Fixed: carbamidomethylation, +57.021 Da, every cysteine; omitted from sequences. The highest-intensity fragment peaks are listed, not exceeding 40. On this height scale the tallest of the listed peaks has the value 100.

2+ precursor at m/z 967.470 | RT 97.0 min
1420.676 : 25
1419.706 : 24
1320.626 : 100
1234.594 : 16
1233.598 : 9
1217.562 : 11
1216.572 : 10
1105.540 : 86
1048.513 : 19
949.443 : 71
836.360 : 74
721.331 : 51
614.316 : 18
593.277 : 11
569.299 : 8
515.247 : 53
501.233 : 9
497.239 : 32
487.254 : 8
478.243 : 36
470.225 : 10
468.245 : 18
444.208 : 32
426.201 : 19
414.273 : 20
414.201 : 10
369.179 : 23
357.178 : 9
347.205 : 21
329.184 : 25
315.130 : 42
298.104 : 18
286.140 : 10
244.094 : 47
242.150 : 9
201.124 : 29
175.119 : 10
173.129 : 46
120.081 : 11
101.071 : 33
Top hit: SLQDAVSQGVIDQDMATR, confident
Mods: none; Explained intensity: 85%; Bonds covered: 15 of 17; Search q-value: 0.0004; Protein match: Desmoplakin (DSP, P15924); Position in protein: 2670-2687; Observed mass: 1932.925 Da; Cleavage: one end was not made by the enzyme; Residues whose order the peaks leave open: S1-L2, A16-T17
Annotated peaks: {"y12": 1320.626, "y10": 1105.540, "y7": 836.360, "y8": 949.443, "b5": 515.247, "y6": 721.331, "internal QD": 244.094, "a2": 173.129, "internal QDA": 315.130, "y4": 478.243, "imm(Q)": 101.071, "b4": 444.208, "b5-H2O": 497.239, "b2": 201.124, "b3": 329.184, "y13": 1419.706, "y3": 347.205, "b4-H2O": 426.201, "y9": 1048.513, "b6": 614.316, "y5": 593.277, "internal DAV": 286.140, "internal QDAV": 414.201, "y1": 175.119, "y11-NH3": 1216.572, "y11": 1233.598, "internal LQ": 242.150, "internal LQD": 357.178, "a5": 487.254}

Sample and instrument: Taxonomy: Homo sapiens. The sample: material: brain tumor tissue; clinical group: meningioma. The protein sample was treated with trypsin for digestion. Peptides were fragmented with HCD and the spectra were recorded on Q Exactive.